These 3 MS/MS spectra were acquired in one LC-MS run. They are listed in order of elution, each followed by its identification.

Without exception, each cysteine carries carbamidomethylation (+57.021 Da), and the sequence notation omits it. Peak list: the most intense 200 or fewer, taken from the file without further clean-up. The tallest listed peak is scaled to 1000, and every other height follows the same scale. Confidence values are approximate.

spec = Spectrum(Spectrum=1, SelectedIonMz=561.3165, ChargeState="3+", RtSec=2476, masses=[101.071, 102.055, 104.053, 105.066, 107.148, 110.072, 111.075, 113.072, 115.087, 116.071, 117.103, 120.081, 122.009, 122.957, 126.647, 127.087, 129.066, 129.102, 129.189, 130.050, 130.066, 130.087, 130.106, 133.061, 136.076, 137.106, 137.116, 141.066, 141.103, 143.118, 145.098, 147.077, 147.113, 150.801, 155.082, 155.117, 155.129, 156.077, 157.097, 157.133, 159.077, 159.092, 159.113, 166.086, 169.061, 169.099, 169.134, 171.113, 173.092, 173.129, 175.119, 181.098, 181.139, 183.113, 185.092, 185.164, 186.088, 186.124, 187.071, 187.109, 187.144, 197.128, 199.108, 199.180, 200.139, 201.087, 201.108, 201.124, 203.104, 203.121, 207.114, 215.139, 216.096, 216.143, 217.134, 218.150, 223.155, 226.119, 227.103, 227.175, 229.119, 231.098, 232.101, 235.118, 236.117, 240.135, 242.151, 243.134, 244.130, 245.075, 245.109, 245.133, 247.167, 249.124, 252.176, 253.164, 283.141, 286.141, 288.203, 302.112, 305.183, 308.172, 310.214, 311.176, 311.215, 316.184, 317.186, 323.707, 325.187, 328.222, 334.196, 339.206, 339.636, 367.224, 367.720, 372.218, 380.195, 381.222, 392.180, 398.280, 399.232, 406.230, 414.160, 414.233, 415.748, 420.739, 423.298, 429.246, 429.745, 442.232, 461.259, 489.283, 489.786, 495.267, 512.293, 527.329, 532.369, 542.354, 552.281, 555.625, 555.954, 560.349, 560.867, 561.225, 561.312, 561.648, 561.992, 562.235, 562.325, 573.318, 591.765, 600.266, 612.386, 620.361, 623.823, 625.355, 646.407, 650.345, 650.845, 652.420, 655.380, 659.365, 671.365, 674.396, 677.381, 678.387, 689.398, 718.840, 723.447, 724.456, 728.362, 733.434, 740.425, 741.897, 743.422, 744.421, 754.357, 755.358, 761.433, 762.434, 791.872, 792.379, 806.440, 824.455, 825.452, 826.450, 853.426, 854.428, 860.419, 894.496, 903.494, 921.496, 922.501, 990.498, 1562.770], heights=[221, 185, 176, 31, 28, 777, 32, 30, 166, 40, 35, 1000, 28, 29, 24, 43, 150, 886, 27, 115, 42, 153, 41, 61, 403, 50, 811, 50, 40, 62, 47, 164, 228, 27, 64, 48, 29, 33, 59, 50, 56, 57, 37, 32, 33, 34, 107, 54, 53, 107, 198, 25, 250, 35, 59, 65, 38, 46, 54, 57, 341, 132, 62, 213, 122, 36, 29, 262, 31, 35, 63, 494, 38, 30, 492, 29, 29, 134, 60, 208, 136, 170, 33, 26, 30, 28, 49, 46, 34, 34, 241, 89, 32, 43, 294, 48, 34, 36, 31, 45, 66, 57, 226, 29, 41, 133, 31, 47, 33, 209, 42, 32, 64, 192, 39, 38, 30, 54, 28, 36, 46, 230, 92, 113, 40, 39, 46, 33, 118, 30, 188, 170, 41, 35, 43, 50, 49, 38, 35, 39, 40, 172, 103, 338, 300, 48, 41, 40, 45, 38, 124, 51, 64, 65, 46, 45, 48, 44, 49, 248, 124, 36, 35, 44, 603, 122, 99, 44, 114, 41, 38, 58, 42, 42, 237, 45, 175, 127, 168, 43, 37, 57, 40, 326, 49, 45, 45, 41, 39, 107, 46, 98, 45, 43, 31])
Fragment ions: 147.11 = y1 | 218.15 = y2 | 305.18 = y3 | 406.23 = y4 | 620.36 = y6 | 677.38 = y7 | 824.46 = y8 | 921.50 = y9 | 461.26 = y9^2 | 527.33 = b4 | 674.40 = b5 | 761.43 = b6 | 381.22 = b6^2 | 429.75 = b7^2 | 129.10 = y1-H2O | 130.09 = y1-NH3 | 200.14 = y2-H2O | 201.12 = y2-NH3 | 659.37 = y7-H2O | 806.44 = y8-H2O | 903.49 = y9-H2O | 253.16 = b2-NH3 | 127.09 = b2-NH3^2 | 743.42 = b6-H2O | 372.22 = b6-H2O^2 | 420.74 = b7-H2O^2 | 573.32 = b10-H2O^2 | 646.41 = a5 | 733.43 = a6 | 561.31 = parent^3 | 102.06 = imm. E | 120.08 = imm. F | 561.65 = parent^3 13C | 678.39 = y7 13C | 744.42 = b6-H2O 13C | 762.43 = b6 13C | 825.45 = y8 13C | 826.45 = y8 13C2 | 922.50 = y9 13C
Possible identities: {"LRKEFSPFGTITSAK": "99%"}
Elemental formula: C77H124N20O22
Calculated monoisotopic mass: 1680.9199 Da
Mass error: +4.6 ppm
Protein's organism: Homo sapiens

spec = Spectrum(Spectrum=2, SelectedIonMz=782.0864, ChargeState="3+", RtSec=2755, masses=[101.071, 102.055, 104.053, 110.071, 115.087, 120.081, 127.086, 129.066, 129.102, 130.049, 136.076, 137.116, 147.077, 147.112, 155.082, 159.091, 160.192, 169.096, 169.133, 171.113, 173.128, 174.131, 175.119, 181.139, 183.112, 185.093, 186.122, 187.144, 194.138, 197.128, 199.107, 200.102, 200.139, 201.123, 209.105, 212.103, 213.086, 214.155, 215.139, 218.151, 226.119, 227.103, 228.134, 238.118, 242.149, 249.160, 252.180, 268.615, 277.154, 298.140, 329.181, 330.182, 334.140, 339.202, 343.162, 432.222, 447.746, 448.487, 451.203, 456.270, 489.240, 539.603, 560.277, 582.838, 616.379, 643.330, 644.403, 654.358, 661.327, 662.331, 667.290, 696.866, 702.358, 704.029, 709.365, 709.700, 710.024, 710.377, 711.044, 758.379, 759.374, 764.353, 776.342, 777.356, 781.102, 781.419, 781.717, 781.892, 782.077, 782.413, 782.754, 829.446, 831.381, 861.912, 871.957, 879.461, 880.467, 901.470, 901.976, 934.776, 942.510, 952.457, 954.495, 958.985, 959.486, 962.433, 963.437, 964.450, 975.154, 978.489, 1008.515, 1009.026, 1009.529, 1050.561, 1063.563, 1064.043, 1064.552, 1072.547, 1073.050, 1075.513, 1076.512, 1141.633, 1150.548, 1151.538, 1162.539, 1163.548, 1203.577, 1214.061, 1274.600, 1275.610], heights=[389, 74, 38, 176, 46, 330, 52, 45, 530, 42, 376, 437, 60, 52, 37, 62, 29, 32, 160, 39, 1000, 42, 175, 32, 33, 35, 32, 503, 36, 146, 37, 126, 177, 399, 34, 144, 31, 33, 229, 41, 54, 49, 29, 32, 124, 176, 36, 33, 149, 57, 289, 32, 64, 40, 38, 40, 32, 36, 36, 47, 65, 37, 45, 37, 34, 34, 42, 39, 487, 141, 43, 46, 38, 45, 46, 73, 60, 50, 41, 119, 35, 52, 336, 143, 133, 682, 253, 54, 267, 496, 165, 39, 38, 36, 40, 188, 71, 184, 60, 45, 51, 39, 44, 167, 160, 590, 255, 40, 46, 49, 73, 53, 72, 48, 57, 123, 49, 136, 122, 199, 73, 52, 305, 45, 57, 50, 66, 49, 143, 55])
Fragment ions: 175.12 = y1 | 432.22 = y3 | 489.24 = y4 | 560.28 = y5 | 661.33 = y6 | 776.34 = y7 | 962.43 = y8 | 1075.51 = y9 | 1203.58 = y10 | 1274.60 = y11 | 901.47 = y16^2 | 958.99 = y17^2 | 1008.52 = y18^2 | 1072.55 = y19^2 | 201.12 = b2 | 329.18 = b3 | 829.45 = b8 | 942.51 = b9 | 1141.63 = b11 | 1063.56 = y19-H2O^2 | 1064.04 = y19-NH3^2 | 183.11 = b2-H2O | 710.38 = b7-H2O | 173.13 = a2 | 782.08 = parent^3 | 343.16 = int QVD | 101.07 = imm. Q | 102.06 = imm. E | 159.09 = imm. W | 174.13 = a2 13C | 330.18 = b3 13C | 662.33 = y6 13C | 782.41 = parent^3 13C | 782.75 = parent^3 13C2 | 901.98 = y16^2 13C | 959.49 = y17^2 13C | 963.44 = y8 13C | 1064.55 = y19-NH3^2 13C | 1073.05 = y19^2 13C | 1076.51 = y9 13C | 1275.61 = y11 13C
Possible identities: {"SIQVDGKTIKAQIWDTAGQER": "90%"}
Elemental formula: C101H166N30O34
Calculated monoisotopic mass: 2343.2183 Da
Mass error: +8.1 ppm

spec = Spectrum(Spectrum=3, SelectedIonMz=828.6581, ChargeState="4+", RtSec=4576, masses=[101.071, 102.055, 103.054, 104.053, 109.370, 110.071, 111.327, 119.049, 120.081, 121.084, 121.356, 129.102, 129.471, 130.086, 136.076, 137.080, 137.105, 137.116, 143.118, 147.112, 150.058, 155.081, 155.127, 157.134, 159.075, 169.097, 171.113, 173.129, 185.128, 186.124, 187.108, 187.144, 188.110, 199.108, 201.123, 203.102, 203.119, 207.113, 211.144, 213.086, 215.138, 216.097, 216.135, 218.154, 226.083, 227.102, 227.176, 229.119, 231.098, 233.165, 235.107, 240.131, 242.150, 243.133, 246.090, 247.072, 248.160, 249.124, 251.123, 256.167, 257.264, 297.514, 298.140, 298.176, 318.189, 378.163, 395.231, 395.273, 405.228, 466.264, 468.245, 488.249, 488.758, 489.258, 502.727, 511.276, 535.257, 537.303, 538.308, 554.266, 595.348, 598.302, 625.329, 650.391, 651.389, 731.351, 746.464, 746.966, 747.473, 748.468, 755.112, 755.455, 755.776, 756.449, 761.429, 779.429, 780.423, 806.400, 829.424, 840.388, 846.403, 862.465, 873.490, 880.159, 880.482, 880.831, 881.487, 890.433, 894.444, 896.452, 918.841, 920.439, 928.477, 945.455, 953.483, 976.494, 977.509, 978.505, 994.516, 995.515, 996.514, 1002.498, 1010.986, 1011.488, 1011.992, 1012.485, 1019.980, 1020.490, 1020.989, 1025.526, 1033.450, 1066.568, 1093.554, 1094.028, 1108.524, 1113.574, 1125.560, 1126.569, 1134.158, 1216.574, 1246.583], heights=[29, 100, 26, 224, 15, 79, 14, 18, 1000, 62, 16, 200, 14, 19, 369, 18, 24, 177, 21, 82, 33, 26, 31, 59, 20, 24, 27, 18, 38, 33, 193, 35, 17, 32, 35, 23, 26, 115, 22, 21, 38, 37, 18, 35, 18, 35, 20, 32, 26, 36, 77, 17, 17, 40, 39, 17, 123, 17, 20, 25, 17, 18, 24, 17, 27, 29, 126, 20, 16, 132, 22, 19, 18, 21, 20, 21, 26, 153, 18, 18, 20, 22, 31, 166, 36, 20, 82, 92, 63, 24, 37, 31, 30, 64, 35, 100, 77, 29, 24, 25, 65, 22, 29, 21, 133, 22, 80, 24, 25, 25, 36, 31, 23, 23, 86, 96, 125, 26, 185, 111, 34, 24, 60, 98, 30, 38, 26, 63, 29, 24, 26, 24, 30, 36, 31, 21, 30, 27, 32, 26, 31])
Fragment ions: 147.11 = y1 | 248.16 = y2 | 395.23 = y3 | 466.26 = y4 | 537.30 = y5 | 650.39 = y6 | 779.43 = y7 | 880.48 = y8 | 994.52 = y9 | 1125.56 = y10 | 235.11 = b2 | 535.26 = b5 | 1246.58 = b11 | 731.35 = b13^2 | 846.40 = b15^2 | 976.49 = b17^2 | 1019.98 = b18^2 | 129.10 = y1-H2O | 130.09 = y1-NH3 | 761.43 = y7-H2O | 862.47 = y8-H2O | 977.51 = y9-NH3 | 488.76 = y9-H2O^2 | 489.26 = y9-NH3^2 | 1108.52 = y10-NH3 | 1010.99 = b18-H2O^2 | 1011.49 = b18-NH3^2 | 207.11 = a2 | 157.13 = int LA-CO | 173.13 = int LS-CO | 185.13 = int LA | 186.12 = int GK | 187.14 = int TL-CO | 201.12 = int LS | 203.10 = int TE-CO | 213.09 = int TE-H2O | 215.14 = int TL | 216.10 = int NT | 216.14 = int SK | 231.10 = int TE | 243.13 = int EL | 246.09 = int MN | 249.12 = int FT | 256.17 = int LAA | 378.16 = int TEF | 102.06 = imm. E | 104.05 = imm. M | 120.08 = imm. F | 136.08 = imm. Y | 121.08 = imm. F 13C | 137.08 = imm. Y 13C | 538.31 = y5 13C | 651.39 = y6 13C | 881.49 = y8 13C | 978.51 = y9-NH3 13C | 995.52 = y9 13C | 996.51 = y9 13C2 | 1011.99 = b18-NH3^2 13C | 1012.49 = b18-NH3^2 13C2 | 1020.49 = b18^2 13C | 1020.99 = b18^2 13C2 | 1126.57 = y10 13C
Possible identities: {"YAGKDGYNYTLSKTEFLSFMNTELAAFTK as its M+1 isotope": "90%"}
Elemental formula: C152H224N34O47S
Calculated monoisotopic mass: 3309.5904 Da
Protein's organism: Homo sapiens

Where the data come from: The sample under study is from Homo sapiens. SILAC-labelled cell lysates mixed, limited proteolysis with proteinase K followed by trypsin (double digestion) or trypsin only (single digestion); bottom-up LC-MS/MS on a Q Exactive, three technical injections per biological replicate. Experimental condition: strain: MCF-7; material: cell lysate; method: SILAC, Q Exactive; silac pair: MCF-7 vs MCF-7 control. For digestion, trypsin was used. Fragmentation: HCD.